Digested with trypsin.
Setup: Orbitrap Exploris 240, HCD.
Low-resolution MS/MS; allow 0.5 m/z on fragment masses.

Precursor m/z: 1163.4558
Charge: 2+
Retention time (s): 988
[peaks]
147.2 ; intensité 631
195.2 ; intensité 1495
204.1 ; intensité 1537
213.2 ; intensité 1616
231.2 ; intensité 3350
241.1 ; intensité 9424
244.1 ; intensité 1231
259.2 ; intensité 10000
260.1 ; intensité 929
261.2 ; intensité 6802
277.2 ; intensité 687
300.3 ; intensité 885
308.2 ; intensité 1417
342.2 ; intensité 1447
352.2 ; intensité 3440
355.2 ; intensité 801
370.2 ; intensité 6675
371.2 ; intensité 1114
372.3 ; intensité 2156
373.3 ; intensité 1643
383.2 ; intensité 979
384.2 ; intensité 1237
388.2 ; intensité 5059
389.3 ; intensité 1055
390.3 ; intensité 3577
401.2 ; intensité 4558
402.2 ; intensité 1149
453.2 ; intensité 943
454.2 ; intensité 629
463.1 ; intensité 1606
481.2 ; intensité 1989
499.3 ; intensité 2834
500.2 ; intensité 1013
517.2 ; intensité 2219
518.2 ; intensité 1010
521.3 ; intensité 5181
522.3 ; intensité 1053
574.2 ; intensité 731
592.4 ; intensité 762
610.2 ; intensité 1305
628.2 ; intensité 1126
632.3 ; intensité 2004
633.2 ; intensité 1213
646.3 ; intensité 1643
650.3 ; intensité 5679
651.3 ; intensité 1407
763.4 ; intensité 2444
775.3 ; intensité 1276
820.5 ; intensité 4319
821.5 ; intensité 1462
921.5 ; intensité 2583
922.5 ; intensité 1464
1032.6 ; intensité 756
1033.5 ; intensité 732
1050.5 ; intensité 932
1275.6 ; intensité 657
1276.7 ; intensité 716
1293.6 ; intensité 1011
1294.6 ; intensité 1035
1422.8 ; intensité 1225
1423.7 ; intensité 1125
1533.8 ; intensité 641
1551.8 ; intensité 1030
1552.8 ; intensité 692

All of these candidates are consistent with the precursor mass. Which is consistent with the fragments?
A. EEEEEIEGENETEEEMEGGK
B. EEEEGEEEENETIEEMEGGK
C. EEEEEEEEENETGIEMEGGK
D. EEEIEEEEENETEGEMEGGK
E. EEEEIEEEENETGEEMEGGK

Best fit: C

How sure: firm, 99%
Ion assignments:
147.2	y1
204.1	y2
231.2	a2
241.1	b2-H2O
244.1	y3-NH3
259.2	b2
261.2	y3
370.2	b3-H2O
371.2	b3-H2O isotope
388.2	b3
389.3	b3 isotope
390.3	y4
499.3	b4-H2O
500.2	b4-H2O isotope
517.2	b4
518.2	b4 isotope
521.3	y5
522.3	y5 isotope
628.2	b5-H2O
632.3	y6-H2O
646.3	b5
650.3	y6
651.3	y6 isotope
763.4	y7
775.3	b6
820.5	y8
821.5	y8 isotope
921.5	y9
922.5	y9 isotope
1032.6	y10-H2O
1050.5	y10
1275.6	y12-H2O
1293.6	y12
1294.6	y12 isotope
1422.8	y13
1423.7	y13 isotope
1533.8	y14-H2O
1551.8	y14
1552.8	y14 isotope